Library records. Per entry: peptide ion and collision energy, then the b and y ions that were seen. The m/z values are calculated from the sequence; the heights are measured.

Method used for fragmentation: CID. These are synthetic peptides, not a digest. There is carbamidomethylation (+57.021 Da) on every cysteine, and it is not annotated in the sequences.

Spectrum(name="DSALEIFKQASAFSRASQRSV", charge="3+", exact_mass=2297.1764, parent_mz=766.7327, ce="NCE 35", peaks={274.103: (4, "b3+"), 387.187: (2, "b4+"), 445.744: (1, "y8++"), 516.230: (7, "b5+"), 516.772: (2, "b9++"), 519.278: (2, "y9++"), 554.797: (3, "y10++"), 576.310: (2, "y5+"), 598.313: (6, "y11++"), 629.314: (4, "b6+"), 631.325: (4, "b12++"), 633.831: (11, "y12++"), 647.347: (4, "y6+"), 697.860: (41, "y13++"), 704.859: (1, "b13++"), 748.375: (11, "b14++"), 826.426: (5, "b15++"), 835.442: (51, "y15++"), 861.944: (1, "b16++"), 891.984: (88, "y16++"), 904.477: (1, "b8+"), 956.505: (100, "y17++"), 1013.047: (28, "y18++"), 1032.536: (2, "b9+"), 1048.566: (10, "y19++")})

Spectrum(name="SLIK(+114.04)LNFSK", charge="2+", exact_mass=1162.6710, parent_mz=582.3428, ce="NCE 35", peaks={201.123: (9, "b2+"), 234.145: (5, "y2+"), 314.207: (5, "b3+"), 381.213: (9, "y3+"), 425.743: (6, "y6++"), 482.285: (100, "y7++"), 495.256: (24, "y4+"), 538.827: (4, "y8++"), 556.345: (14, "b4+"), 608.340: (31, "y5+"), 669.429: (14, "b5+"), 783.472: (5, "b6+"), 850.478: (40, "y6+"), 930.541: (8, "b7+"), 963.562: (16, "y7+"), 1017.573: (5, "b8+")})

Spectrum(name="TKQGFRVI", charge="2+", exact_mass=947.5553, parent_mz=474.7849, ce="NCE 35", peaks={230.150: (32, "b2+"), 231.170: (4, "y2+"), 358.208: (19, "b3+"), 359.703: (6, "b6++"), 360.214: (3, "y6++"), 387.271: (6, "y3+"), 409.238: (22, "b7++"), 415.230: (3, "b4+"), 424.261: (12, "y7++"), 534.340: (5, "y4+"), 562.298: (2, "b5+"), 591.361: (49, "y5+"), 718.399: (3, "b6+"), 719.420: (100, "y6+"), 817.468: (2, "b7+")})

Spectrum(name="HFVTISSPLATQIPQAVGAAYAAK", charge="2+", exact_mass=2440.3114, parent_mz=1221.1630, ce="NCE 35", peaks={384.203: (2, "b3+"), 452.250: (4, "y4+"), 485.251: (3, "b4+"), 523.287: (3, "y5+"), 580.327: (8, "y12++"), 594.325: (2, "y6+"), 598.335: (7, "b5+"), 651.346: (14, "y7+"), 685.367: (5, "b6+"), 730.399: (2, "y15++"), 750.414: (6, "y8+"), 772.399: (10, "b7+"), 810.941: (2, "b15++"), 821.452: (6, "y9+"), 835.467: (1, "y17++"), 846.459: (2, "b16++"), 869.452: (1, "b8+"), 895.994: (1, "b17++"), 922.499: (2, "y19++"), 924.504: (2, "b18++"), 949.510: (1, "y10+"), 960.023: (2, "b19++"), 979.041: (2, "y20++"), 982.536: (8, "b9+"), 995.541: (3, "b20++"), 1029.565: (2, "y21++"), 1046.563: (100, "y11+"), 1053.573: (17, "b10+"), 1077.073: (2, "b21++"), 1079.099: (1, "y22++"), 1112.592: (4, "b22++"), 1148.110: (4, "b23++"), 1154.620: (8, "b11+"), 1159.647: (18, "y12+"), 1282.679: (18, "b12+"), 1287.706: (7, "y13+"), 1388.753: (23, "y14+"), 1395.763: (72, "b13+"), 1459.790: (9, "y15+"), 1492.816: (1, "b14+"), 1572.874: (2, "y16+"), 1620.874: (3, "b15+"), 1669.927: (48, "y17+"), 1691.911: (4, "b16+"), 1756.959: (16, "y18+"), 1790.980: (13, "b17+"), 1843.991: (19, "y19+"), 1848.001: (2, "b18+"), 1919.039: (3, "b19+"), 1957.075: (3, "y20+"), 1990.076: (4, "b20+")})

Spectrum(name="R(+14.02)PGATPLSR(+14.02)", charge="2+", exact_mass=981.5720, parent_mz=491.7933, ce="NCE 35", peaks={189.135: (46, "y1+"), 243.655: (1, "y4++"), 268.177: (34, "b2+"), 276.167: (4, "y2+"), 297.672: (12, "b6++"), 325.198: (4, "b3+"), 354.214: (6, "b7++"), 389.251: (7, "y3+"), 396.235: (5, "b4+"), 397.730: (21, "b8++"), 406.735: (74, "y8++"), 486.303: (27, "y4+"), 497.283: (15, "b5+"), 587.351: (9, "y5+"), 658.388: (14, "y6+"), 707.420: (52, "b7+"), 715.410: (60, "y7+"), 794.452: (87, "b8+"), 812.462: (100, "y8+")})

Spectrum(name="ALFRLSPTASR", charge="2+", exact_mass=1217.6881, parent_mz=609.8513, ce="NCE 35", peaks={185.128: (3, "b2+"), 262.151: (5, "y2+"), 309.664: (2, "y6++"), 332.197: (6, "b3+"), 333.188: (10, "y3+"), 366.206: (2, "y7++"), 393.237: (1, "b7++"), 434.236: (2, "y4+"), 443.761: (3, "b8++"), 444.257: (8, "y8++"), 479.279: (4, "b9++"), 488.298: (53, "b4+"), 517.791: (15, "y9++"), 522.795: (7, "b10++"), 531.289: (12, "y5+"), 574.333: (15, "y10++"), 601.382: (55, "b5+"), 618.321: (100, "y6+"), 731.405: (66, "y7+"), 785.467: (1, "b7+"), 886.515: (7, "b8+"), 887.506: (8, "y8+"), 957.552: (21, "b9+")})

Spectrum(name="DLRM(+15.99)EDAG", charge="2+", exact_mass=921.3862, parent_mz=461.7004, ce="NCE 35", peaks={147.076: (3, "y2+"), 229.118: (6, "b2+"), 262.103: (2, "y3+"), 331.152: (2, "b5++"), 347.645: (13, "y6++"), 385.219: (3, "b3+"), 388.666: (24, "b6++"), 391.146: (1, "y4+"), 404.187: (5, "y7++"), 424.184: (100, "b7++"), 532.255: (4, "b4+"), 538.181: (3, "y5+"), 661.297: (9, "b5+"), 694.282: (12, "y6+"), 776.324: (18, "b6+")})